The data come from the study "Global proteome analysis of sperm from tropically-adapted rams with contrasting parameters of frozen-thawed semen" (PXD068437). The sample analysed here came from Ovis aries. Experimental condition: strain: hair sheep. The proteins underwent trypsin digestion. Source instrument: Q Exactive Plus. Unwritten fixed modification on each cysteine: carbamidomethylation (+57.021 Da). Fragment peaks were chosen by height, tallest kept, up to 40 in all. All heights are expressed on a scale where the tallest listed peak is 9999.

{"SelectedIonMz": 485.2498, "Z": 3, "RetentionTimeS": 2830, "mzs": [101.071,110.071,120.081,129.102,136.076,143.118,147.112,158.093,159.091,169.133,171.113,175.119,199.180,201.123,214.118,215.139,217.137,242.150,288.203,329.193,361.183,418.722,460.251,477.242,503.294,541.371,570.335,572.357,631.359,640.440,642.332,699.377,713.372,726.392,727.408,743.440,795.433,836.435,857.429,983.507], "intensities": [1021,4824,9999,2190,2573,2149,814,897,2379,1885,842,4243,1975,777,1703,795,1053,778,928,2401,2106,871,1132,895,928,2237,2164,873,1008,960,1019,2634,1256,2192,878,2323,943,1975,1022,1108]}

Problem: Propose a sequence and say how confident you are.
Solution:
#1 VAWNFHELQPGR, probability 99%

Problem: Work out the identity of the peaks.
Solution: imm(F) 120.08, imm(H) 110.07, y1 175.12, y6 699.38, y3 329.19, imm(W) 159.09, y5 570.34, a2 143.12, y7 836.44, y8 983.51, imm(Q) 101.07, y1-NH3 158.09, y7++ 418.72, b2 171.11, int. LQ 242.15

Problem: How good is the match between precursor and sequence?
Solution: The error is +0.9 ppm, given a calculated m/z of 485.2494.

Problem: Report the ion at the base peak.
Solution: For m/z 120.081, the assignment is imm(F): the immonium ion of phenylalanine.